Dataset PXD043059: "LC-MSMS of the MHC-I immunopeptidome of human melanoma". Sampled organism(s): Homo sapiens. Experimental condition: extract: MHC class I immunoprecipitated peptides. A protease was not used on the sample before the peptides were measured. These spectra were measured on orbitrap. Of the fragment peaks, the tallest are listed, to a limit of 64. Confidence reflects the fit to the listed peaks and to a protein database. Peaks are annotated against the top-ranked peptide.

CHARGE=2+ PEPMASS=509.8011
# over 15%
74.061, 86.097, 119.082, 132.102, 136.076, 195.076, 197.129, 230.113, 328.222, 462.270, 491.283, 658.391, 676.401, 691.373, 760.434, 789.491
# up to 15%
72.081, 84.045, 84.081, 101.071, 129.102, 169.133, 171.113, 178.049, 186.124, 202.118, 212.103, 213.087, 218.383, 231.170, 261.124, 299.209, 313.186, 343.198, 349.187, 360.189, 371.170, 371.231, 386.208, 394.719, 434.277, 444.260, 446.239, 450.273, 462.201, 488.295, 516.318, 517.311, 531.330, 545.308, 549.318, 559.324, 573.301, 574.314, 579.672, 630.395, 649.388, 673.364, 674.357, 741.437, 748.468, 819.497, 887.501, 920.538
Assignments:
  72.081 Imm-V
  74.061 a1
  84.045 Imm-Q-NH3
  84.081 Imm-K-NH3
  86.097 Imm-L/I
  101.071 Imm-Q
  132.102 y1
  136.076 Imm-Y
  169.133 int PV-CO
  171.113 int LG
  186.124 int GK
  197.129 int PV
  202.118 a2
  212.103 b2-H2O
  213.087 b2-NH3
  230.113 b2
  231.170 y2
  261.124 int YP
  299.209 int LGK
  328.222 y3
  343.198 b3
  349.187 int GKY
  360.189 int YPV
  386.208 b7-NH3^2
  394.719 b7^2
  444.260 b8^2
  446.239 int GKYP
  462.270 int LGKY
  491.283 y4
  673.364 b6-H2O
  674.357 b6-NH3
  676.401 y6
  691.373 b6
  789.491 y7
  887.501 b8
What it could be:
  TQLGKYPVI - very high, 99%
Mods: none
Theoretical neutral mass: 1017.5859 Da
Matched intensity: 70%
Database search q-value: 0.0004
From protein: H(+)/Cl(-) exchange transporter 5 (CLCN5, P51795)
Position in protein: 420-428
Measured neutral mass: 1017.588 Da
Residues the ladder does not order: T1-Q2, G4-K5